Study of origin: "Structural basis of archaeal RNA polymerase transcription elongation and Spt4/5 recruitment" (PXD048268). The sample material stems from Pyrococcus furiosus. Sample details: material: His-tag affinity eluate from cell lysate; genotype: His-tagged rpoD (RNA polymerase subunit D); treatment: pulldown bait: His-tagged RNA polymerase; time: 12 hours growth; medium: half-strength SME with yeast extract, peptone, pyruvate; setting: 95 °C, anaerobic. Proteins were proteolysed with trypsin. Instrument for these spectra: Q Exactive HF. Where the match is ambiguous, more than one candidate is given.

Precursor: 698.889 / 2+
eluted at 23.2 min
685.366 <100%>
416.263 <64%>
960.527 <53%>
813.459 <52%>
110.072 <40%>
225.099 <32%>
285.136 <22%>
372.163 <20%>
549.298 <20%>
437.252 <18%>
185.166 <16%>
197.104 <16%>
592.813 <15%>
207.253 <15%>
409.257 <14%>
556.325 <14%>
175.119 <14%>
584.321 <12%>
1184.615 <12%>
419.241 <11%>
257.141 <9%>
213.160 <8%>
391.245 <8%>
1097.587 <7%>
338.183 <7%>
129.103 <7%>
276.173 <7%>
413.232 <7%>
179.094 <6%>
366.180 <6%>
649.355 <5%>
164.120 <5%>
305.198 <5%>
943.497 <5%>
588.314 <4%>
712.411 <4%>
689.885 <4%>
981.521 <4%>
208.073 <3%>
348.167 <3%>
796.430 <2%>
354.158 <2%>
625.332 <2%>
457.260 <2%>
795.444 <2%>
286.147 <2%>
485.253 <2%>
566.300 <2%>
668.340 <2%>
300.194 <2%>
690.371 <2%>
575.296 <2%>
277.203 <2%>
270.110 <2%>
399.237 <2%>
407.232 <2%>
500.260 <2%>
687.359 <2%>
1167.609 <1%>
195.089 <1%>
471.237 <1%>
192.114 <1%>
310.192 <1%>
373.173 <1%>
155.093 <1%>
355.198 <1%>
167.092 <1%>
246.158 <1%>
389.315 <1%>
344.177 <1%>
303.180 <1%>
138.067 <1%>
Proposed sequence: VLSHFKPGDLGAR - confident, 99%
Formula: C63H101N19O17 | Theoretical neutral mass: 1395.7623 Da | Matched intensity: 85% | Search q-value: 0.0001 | Precursor neutral mass: 1395.763 Da
Fragment ions: 110.072: H immonium | 175.119: y1 | 185.166: a2 | 197.104: internal SH-CO | 213.160: b2 | 225.099: internal SH | 246.158: y2 | 257.141: internal HF-CO | 270.110: internal PGD | 276.173: internal FK | 285.136: internal HF | 300.194: b3 | 303.180: y3 | 338.183: internal LSH | 399.237: y4-NH3 | 407.232: y8(2+) | 409.257: a4 | 413.232: internal HFK | 416.263: y4 | 419.241: b4-H2O | 437.252: b4 | 485.253: internal LSHF | 500.260: internal SHFK | 549.298: y10(2+) | 556.325: a5 | 584.321: b5 | 588.314: y6 | 592.813: y11(2+) | 649.355: y12(2+) | 668.340: y7-NH3 | 685.366: y7 | 689.885: precursor-H2O(2+) | 690.371: precursor-NH3(2+) | 712.411: b6 | 795.444: y8-H2O | 796.430: y8-NH3 | 813.459: y8 | 943.497: y9-NH3 | 960.527: y9 | 981.521: b9 | 1097.587: y10 | 1184.615: y11